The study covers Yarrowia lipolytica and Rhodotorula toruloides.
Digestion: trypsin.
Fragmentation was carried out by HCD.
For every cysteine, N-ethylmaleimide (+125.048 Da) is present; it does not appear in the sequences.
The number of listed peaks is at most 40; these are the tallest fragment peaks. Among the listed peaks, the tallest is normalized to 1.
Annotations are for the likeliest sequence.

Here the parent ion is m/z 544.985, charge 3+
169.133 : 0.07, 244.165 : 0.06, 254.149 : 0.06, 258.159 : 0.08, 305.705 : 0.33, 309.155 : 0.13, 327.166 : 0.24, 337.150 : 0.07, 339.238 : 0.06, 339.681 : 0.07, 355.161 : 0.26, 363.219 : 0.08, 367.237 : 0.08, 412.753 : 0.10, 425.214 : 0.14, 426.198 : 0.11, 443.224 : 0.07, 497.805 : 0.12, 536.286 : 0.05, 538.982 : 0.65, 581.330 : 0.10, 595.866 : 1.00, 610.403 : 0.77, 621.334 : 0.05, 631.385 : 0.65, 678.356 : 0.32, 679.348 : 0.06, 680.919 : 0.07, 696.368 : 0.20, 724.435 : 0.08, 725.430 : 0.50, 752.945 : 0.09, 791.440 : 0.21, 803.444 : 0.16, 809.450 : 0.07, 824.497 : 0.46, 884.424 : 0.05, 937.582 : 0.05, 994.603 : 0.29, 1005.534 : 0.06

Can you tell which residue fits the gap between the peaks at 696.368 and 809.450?
With a residue mass of 113.084, leucine or isoleucine (L/I) matches the gap of 113.082.

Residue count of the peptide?
The peptide has 16 residues.

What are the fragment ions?
y2	244.165
y5	610.403
y5++	305.705
y6	725.430
y6++	363.219
y7	824.497
y7++	412.753
y8	937.582
y9	994.603
y9++	497.805
y11++	595.866
y12++	631.385
y13++	680.919
y14++	724.435
y15++	752.945
b5	443.224
b8	696.368
b9	809.450
b4-NH3	355.161
b5-H2O	425.214
b5-NH3	426.198
b7-H2O	621.334
b8-H2O	678.356
b9-H2O	791.440
b11-H2O	1005.534
p-H2O+++	538.982
internal-PVG	254.149
internal-VAPV	367.237
internal-PVGIVD	581.330

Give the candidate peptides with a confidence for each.
1) QGSVAPVGIVDPLRPK (prob. 99%)

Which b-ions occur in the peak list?
b5, b8 and b9.

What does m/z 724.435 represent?
Identity of m/z 724.435: y14++ - the last 14 residues (SVAPVGIVDPLRPK), charge 2+.

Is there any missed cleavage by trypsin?
Zero.